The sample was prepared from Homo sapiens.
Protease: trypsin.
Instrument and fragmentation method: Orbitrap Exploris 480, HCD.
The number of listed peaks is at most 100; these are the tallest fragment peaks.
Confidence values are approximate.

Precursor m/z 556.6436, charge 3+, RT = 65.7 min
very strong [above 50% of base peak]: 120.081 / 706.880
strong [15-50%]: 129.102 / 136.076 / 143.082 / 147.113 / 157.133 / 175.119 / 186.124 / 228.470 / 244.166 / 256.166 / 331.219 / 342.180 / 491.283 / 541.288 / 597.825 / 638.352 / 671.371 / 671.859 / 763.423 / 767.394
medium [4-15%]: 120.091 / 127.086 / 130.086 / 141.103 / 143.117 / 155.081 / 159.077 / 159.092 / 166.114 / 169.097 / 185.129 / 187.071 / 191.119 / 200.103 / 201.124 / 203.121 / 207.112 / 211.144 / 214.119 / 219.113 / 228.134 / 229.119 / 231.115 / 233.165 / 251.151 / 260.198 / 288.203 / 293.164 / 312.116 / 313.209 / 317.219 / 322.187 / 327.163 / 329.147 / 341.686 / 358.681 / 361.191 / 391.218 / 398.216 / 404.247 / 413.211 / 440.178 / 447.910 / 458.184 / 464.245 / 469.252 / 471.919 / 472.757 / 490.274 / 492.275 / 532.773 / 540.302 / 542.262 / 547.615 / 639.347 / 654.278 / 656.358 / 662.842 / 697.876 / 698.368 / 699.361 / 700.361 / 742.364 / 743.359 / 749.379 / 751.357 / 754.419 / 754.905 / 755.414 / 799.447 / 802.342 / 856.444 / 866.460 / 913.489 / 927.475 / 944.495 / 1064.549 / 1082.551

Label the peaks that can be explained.
175.119 y1; 331.219 y2; 166.114 y2(2+); 472.757 y7(2+); 541.288 y8(2+); 597.825 y9(2+); 706.880 y11(2+); 763.423 y12(2+); 143.082 b2; 256.166 b3; 313.209 y2-18; 743.359 y5-17; 856.444 y6-17; 927.475 y7-17; 464.245 y7-17(2+); 1064.549 y8-17; 532.773 y8-17(2+); 662.842 y10-17(2+); 697.876 y11-18(2+); 698.368 y11-17(2+); 754.419 y12-18(2+); 754.905 y12-17(2+); 157.133 int. AI-28; 185.129 int. AI; 191.119 int. AF-28; 219.113 int. AF; 251.151 int. LH; 322.187 int. LHA; 398.216 int. FLH; 469.252 int. AFLH; 120.081 F immonium; 159.092 W immonium

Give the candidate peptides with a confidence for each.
{"AAIAFLHALWQDRR": "confident, 99%"}
Likely co-fragmented peptide: NVQAEEMVEFSSGLK [z=3] - 147.113 y1; 214.119 b2; 260.198 y2; 317.219 y3; 342.180 b3; 404.247 y4; 413.211 b4; 491.283 y5; 638.352 y6; 767.394 y7; 802.342 b7; 866.460 y8